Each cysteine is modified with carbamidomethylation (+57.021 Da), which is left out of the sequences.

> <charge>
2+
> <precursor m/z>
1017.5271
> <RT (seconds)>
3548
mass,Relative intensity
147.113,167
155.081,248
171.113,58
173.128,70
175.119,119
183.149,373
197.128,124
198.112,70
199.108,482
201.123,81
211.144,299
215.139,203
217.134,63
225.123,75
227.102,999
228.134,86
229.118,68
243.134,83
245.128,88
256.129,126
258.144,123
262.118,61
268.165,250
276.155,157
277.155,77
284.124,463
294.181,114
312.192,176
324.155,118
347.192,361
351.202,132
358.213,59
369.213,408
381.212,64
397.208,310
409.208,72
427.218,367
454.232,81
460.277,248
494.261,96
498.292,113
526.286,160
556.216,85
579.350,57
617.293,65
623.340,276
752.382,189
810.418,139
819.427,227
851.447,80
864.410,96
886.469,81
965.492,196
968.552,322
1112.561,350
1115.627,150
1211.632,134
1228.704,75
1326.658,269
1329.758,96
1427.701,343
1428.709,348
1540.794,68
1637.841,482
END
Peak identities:
m/z 147.11: y1 +K
m/z 276.16: y2 +E
m/z 347.19: y3 +A
m/z 460.28: y4 +L
m/z 623.34: y5 +Y
m/z 752.38: y6 +E
m/z 851.45: y7 +V
m/z 965.49: y8 +N
m/z 1112.56: y9 +F
m/z 1211.63: y10 +V
m/z 1326.66: y11 +D
m/z 1427.70: y12 +T
m/z 1540.79: y13 +L
m/z 1637.84: y14 +P
m/z 819.43: y14^2
m/z 171.11: b2 +LG
m/z 268.17: b3 +P
m/z 397.21: b4 +E
m/z 494.26: b5 +P
m/z 258.14: y2-18
m/z 810.42: y14-18^2
m/z 369.21: a4
m/z 284.12: int GPE
m/z 294.18: int PLT-18
m/z 312.19: int PLT
m/z 324.16: int PEP
m/z 427.22: int PLTD
m/z 526.29: int PLTDV
m/z 1428.71: y12+i
Hits:
* LGPEPLTDVFNVEYLAEK [99%]
Calculated monoisotopic mass: 2033.0357 Da | Explained intensity: 56% | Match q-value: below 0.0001 | Species: Aliivibrio salmonicida | Order taken from the database: L1-G2

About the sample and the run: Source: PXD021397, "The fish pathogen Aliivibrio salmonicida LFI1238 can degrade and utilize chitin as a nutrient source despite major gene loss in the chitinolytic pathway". This sample is of Aliivibrio salmonicida LFI1238 origin. Experimental condition: strain: LFI1238; medium: minimal medium with 1% beta-chitin as sole carbon source; time: mid-exponential phase. For digestion, trypsin was used. Measured on Q Exactive (HCD).